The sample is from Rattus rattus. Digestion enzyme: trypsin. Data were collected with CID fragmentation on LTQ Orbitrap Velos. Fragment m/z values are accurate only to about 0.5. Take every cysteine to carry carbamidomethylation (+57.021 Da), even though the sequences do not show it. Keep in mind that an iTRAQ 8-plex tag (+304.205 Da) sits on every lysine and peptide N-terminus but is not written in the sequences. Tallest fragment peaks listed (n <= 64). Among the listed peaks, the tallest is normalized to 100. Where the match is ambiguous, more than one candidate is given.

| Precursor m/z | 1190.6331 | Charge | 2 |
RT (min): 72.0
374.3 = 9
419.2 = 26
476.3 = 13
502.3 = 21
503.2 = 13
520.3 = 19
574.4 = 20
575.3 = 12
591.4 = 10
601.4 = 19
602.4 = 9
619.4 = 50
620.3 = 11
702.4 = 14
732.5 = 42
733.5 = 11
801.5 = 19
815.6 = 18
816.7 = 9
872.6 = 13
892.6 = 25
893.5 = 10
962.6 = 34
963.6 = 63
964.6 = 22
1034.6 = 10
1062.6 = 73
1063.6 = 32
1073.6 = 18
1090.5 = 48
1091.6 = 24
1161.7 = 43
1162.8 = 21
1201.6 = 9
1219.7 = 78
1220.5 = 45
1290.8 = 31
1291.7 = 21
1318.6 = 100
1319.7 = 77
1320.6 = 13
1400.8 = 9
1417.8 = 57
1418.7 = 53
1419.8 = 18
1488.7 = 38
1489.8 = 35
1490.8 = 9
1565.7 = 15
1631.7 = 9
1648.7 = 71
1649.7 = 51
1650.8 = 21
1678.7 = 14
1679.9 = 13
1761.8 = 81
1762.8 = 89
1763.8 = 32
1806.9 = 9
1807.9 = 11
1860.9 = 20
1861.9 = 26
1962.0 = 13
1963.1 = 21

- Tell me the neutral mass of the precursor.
  Taking the proton mass 1.00728 off the m/z and then multiplying by 2 gives 2379.252 Da.

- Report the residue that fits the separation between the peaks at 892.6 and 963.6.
  Observed 71.0, residue mass 71.0, matched to alanine (A).

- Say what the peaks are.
  374.3 [y3]; 574.4 [y5]; 702.4 [y6]; 815.6 [y7]; 962.6 [y8]; 1090.5 [y9]; 1219.7 [y10]; 1318.6 [y11]; 1417.8 [y12]; 1488.7 [y13]; 1648.7 [y14]; 1761.8 [y15]; 1860.9 [y16]; 1962.0 [y17]; 419.2 [b1]; 520.3 [b2]; 619.4 [b3]; 732.5 [b4]; 892.6 [b5]; 963.6 [b6]; 1062.6 [b7]; 1161.7 [b8]; 1290.8 [b9]; 1565.7 [b11]; 1806.9 [b13]; 1073.6 [y9-NH3]; 1201.6 [y10-H2O]; 1631.7 [y14-NH3]; 872.6 [y15-H2O^2+]; 502.3 [b2-H2O]; 1400.8 [b10-H2O]; 591.4 [a3]; 1034.6 [a7]; 503.2 [y4 or b2-NH3]; 601.4 [b3-H2O or y10-H2O^2+]; 620.3 [b3 13C]; 733.5 [b4 13C]; 816.7 [y7 13C]; 893.5 [b5 13C]; 964.6 [b6 13C]; 1063.6 [b7 13C]; 1091.6 [y9 13C]; 1162.8 [b8 13C]; 1220.5 [y10 13C]; 1291.7 [b9 13C]; 1319.7 [y11 13C]; 1489.8 [y13 13C]; 1649.7 [y14 13C]; 1762.8 [y15 13C]; 1807.9 [b13 13C]; 1861.9 [y16 13C]

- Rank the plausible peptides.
  NTVLCAVVEQFLQAEQAR - very strong, 99%

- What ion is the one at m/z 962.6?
  Ion y8 is the peak at m/z 962.6: the last 8 residues (FLQAEQAR), charge 1+.

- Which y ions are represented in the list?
  y3, y5, y6, y7, y8, y9, y10, y11, y12, y13, y14, y15, y16 and y17.